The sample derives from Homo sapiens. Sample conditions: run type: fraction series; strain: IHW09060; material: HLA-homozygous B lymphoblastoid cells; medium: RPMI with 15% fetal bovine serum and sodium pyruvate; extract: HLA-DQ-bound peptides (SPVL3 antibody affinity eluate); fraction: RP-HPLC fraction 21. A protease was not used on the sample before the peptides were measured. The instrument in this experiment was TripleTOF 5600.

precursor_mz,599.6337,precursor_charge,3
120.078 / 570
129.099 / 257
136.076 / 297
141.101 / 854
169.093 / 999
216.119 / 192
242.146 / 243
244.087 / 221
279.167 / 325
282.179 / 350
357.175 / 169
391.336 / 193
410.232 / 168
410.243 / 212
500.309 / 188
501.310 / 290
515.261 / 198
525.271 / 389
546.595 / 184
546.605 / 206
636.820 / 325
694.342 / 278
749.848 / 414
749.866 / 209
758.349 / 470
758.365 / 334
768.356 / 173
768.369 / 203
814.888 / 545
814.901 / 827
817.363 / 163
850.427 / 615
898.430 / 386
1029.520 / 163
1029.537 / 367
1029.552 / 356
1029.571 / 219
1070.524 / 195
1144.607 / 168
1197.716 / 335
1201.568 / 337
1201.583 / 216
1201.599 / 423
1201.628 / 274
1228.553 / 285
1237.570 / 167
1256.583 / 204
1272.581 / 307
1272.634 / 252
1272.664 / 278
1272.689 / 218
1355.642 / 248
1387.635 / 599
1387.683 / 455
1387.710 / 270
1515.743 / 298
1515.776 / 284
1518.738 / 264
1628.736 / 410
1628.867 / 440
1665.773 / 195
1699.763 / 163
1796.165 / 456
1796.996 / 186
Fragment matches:
  279.167 y2
  1029.537 y8
  515.261 y8^2
  1144.607 y9
  1201.583 y10
  1272.634 y11
  636.820 y11^2
  1387.635 y12
  694.342 y12^2
  1515.743 y13
  758.365 y13^2
  1628.736 y14
  814.901 y14^2
  1699.763 y15
  850.427 y15^2
  169.093 b2
  282.179 b3
  410.243 b4
  525.271 b5
  768.356 b8
  1355.642 b13
  1518.738 b14
  1665.773 b15
  749.848 y13-17^2
  141.101 a2
  242.146 int LQ
  357.175 int LQD
  120.078 imm F
  136.076 imm Y
Peptide: PALQDAGDSSRKEYFI
Probability correct: 99%
Also possible: none found
Mods: none
Elemental formula: C79H121N21O27
Monoisotopic mass: 1795.8741 Da
Precursor error: +2.9 ppm
Matched intensity: 53%
Protein's organism: Homo sapiens
Residues whose order the peaks leave open: S9-E13